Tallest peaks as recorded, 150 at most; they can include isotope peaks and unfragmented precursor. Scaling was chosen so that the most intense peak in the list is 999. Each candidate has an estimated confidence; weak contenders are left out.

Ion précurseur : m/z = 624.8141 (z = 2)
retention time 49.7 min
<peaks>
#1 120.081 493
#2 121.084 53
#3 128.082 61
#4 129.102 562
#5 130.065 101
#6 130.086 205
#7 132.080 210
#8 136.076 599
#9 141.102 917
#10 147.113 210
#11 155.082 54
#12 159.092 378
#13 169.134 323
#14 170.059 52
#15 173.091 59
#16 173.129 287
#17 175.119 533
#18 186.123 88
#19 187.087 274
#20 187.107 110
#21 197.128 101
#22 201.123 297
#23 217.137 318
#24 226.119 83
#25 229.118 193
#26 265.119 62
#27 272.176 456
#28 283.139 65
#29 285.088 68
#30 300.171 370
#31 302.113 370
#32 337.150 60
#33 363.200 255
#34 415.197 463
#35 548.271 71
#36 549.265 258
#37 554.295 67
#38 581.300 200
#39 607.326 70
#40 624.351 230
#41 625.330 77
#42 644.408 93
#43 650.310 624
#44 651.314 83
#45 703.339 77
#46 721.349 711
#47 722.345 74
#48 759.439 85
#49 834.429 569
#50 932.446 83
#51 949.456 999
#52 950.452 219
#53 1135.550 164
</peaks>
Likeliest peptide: LWDLATGESTR
Conf.: very strong
Modified residues: none; Molecular formula: C54H85N15O19; Calculated mass: 1247.6146 Da; Mass error: -0.8 ppm; Explained intensity: 55%; Bonds covered: 8 of 10; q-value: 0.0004; Protein: Small ribosomal subunit protein RACK1y (RACK1B, Q9C4Z6); Location: 89-99; Measured neutral mass: 1247.614 Da
Peaks accounted for:
949.46	y9
721.35	y7
650.31	y6
834.43	y8
175.12	y1
415.20	b3
272.18	a2
159.09	immonium W
300.17	b2
302.11	WD internal
201.12	DL-CO internal
549.27	y5
363.20	y3
950.45	y9 iso1
581.30	b5-H2O
229.12	DL internal
1135.55	y10
651.31	y6 iso1
932.45	y9-NH3
703.34	y7-H2O
173.09	AT internal
155.08	AT-H2O internal

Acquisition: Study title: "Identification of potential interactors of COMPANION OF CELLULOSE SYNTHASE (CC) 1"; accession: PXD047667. The sample under study is from Arabidopsis thaliana. Sample details: material: seedlings; time: 10 days growth; medium: liquid half-strength Murashige and Skoog with 1% sucrose; extract: microsomal fraction, anti-GFP immunoprecipitation. Proteins were subjected to digestion with trypsin. Mass spectrometer Q Exactive HF, fragmentation HCD.